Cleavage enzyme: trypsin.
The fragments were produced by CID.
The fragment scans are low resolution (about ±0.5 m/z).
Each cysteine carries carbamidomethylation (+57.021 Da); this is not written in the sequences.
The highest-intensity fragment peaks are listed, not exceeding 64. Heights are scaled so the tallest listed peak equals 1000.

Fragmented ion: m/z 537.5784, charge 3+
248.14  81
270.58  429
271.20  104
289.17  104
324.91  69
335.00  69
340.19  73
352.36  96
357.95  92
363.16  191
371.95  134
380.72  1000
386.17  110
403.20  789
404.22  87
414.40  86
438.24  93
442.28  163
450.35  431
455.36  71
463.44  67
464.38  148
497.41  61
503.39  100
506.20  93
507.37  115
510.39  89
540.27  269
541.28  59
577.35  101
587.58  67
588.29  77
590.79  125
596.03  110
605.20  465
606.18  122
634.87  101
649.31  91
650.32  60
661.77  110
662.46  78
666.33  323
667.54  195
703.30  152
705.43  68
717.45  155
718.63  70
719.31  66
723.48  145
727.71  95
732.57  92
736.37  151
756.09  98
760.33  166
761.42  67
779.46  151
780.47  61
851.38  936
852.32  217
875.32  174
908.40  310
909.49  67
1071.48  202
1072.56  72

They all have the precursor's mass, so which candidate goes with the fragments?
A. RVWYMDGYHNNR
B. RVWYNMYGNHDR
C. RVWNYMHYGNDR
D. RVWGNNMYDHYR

Answer A: RVWYMDGYHNNR. b and y ions matched in the spectrum: 20 for A, 12 for B, 8 for C and 3 for D.

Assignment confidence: 99%
What each peak is:
y2: 289.17
y3: 403.20
y4: 540.27
y4++: 270.58
y5: 703.30
y5++: 352.36
y6: 760.33
y6++: 380.72
y7: 875.32
y7++: 438.24
y11++: 727.71
b3: 442.28
b5: 736.37
b6: 851.38
b7: 908.40
b8: 1071.48
b10++: 661.77
y2-H2O: 271.20
y3-NH3: 386.17
b4-NH3: 588.29
a4: 577.35
b9++ or b4: 605.20
y3 13C: 404.22
y4 13C: 541.28
y6 13C: 761.42
b6 13C: 852.32
b7 13C: 909.49
b8 13C: 1072.56